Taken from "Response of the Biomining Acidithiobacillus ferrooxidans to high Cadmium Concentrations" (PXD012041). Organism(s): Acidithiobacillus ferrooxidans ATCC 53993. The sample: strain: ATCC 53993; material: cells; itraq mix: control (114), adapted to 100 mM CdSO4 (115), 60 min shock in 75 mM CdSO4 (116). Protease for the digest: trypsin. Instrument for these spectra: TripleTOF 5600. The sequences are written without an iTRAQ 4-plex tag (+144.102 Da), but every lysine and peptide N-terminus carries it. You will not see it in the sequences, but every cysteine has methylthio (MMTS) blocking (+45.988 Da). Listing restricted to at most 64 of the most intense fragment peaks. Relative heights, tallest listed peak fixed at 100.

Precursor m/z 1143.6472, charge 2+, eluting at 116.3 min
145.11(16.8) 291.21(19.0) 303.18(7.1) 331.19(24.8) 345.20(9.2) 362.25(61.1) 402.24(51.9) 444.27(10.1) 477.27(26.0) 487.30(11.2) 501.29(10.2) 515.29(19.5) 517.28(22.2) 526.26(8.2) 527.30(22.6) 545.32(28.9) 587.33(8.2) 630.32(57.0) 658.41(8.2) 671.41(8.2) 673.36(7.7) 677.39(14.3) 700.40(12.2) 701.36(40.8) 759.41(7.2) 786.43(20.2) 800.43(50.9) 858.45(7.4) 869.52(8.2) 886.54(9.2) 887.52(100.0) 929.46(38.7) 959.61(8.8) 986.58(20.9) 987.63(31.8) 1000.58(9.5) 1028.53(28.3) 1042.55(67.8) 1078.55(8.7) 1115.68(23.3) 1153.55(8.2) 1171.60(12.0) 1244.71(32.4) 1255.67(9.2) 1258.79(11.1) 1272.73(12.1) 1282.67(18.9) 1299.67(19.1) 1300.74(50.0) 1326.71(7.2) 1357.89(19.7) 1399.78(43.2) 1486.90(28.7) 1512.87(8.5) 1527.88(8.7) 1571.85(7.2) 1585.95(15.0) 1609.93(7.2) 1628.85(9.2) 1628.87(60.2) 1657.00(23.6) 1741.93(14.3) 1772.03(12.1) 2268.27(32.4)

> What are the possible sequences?
AEGIDAVEVKVPLSIDAK [high, 99%]

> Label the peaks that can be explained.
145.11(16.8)[?] 291.21(19.0)[y1] 303.18(7.1)[?] 331.19(24.8)[?] 345.20(9.2)[?] 362.25(61.1)[y2] 402.24(51.9)[?] 444.27(10.1)[?] 477.27(26.0)[y3] 487.30(11.2)[a4] 501.29(10.2)[?] 515.29(19.5)[b4] 517.28(22.2)[?] 526.26(8.2)[?] 527.30(22.6)[?] 545.32(28.9)[?] 587.33(8.2)[?] 630.32(57.0)[b5] 658.41(8.2)[?] 671.41(8.2)[?] 673.36(7.7)[a6] 677.39(14.3)[y5] 700.40(12.2)[b11(2+)] 701.36(40.8)[b6] 759.41(7.2)[?] 786.43(20.2)[?] 800.43(50.9)[b7] 858.45(7.4)[?] 869.52(8.2)[y7-H2O] 886.54(9.2)[y14(2+)] 887.52(100.0)[y7] 929.46(38.7)[b8] 959.61(8.8)[?] 986.58(20.9)[y8] 987.63(31.8)[?] 1000.58(9.5)[?] 1028.53(28.3)[b9] 1042.55(67.8)[?] 1078.55(8.7)[?] 1115.68(23.3)[?] 1153.55(8.2)[?] 1171.60(12.0)[?] 1244.71(32.4)[?] 1255.67(9.2)[?] 1258.79(11.1)[y9] 1272.73(12.1)[a10] 1282.67(18.9)[?] 1299.67(19.1)[?] 1300.74(50.0)[b10] 1326.71(7.2)[?] 1357.89(19.7)[y10] 1399.78(43.2)[b11] 1486.90(28.7)[y11] 1512.87(8.5)[?] 1527.88(8.7)[?] 1571.85(7.2)[?] 1585.95(15.0)[y12] 1609.93(7.2)[b13] 1628.85(9.2)[?] 1628.87(60.2)[?] 1657.00(23.6)[y13] 1741.93(14.3)[?] 1772.03(12.1)[y14] 2268.27(32.4)[?]

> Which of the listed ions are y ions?
y1, y2, y3, y5, y7, y8, y9, y10, y11, y12, y13 and y14.

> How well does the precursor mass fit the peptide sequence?
Calculated m/z 1143.6677 implies an error of -17.9 ppm.

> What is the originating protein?
Dihydrolipoamide acetyltransferase component of pyruvate dehydrogenase complex (DN052_11580, A0A2W1K2N6), residues 881 to 898 (not unique: other genes encoding it, 1).